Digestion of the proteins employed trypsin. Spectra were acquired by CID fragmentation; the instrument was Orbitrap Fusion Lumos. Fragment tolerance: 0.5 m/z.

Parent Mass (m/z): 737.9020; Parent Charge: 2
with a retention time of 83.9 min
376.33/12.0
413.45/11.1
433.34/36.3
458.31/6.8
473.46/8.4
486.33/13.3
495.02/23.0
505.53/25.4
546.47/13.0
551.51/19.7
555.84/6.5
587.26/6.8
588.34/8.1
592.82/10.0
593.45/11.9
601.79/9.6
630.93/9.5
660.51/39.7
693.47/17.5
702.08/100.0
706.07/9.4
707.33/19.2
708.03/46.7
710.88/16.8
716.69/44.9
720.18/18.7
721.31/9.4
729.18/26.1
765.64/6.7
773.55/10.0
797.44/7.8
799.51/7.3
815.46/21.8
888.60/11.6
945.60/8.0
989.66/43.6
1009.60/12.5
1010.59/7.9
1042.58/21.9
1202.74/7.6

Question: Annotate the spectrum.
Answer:
y1 +K[+229.1629]	376.33
y2 +G	433.34
y3 +L	546.47
y4 +N	660.51
y5 +I	773.55
y6 +D	888.60
y7 +T	989.66
y10++ +DGV	630.93
b5	486.33
b6 +T	587.26
b8 +DI	815.46
b10 +NL	1042.58
b8-H2O	797.44
a5	458.31
precursor-H2O++	729.18

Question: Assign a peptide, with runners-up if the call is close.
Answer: DVDGVTDINLGK[+229.1629] (prob. 99%)

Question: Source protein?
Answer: Monofunctional C1-tetrahydrofolate synthase, mitochondrial (MTHFD1L, Q6UB35), residues 178 to 189.

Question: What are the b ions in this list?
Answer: b5, b6, b8 and b10.

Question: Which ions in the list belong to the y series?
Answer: y1, y2, y3, y4, y5, y6, y7 and y10.

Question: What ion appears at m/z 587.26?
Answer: Ion: b6. m/z: 587.26. Corresponds to the first 6 residues (DVDGVT), charge 1+.